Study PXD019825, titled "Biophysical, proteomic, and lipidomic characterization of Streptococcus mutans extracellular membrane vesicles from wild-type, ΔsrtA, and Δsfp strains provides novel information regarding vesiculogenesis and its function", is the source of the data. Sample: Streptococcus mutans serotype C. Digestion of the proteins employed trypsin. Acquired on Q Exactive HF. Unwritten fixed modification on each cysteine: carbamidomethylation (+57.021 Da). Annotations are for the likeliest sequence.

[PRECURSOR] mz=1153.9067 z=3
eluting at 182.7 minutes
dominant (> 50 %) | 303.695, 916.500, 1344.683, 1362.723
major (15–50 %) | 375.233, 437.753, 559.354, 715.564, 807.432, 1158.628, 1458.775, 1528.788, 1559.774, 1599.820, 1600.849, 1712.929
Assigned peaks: y3 = 375.233; y5 = 559.354; b7 = 807.432; y8 = 916.500; y10 = 1158.628; y12 = 1362.723
Interpretation: LNHVETLILDEADEMLNM[+15.9949]GFLEDIEAIISR, outside chance, 35%; or LNHVETLILDEADEM[+15.9949]LNMGFLEDIEAIISR, outside chance, 25%; or another sequence or form, uncertain, 40%
Same sequence; the site is what is uncertain.
Neutral mass: 3458.698 Da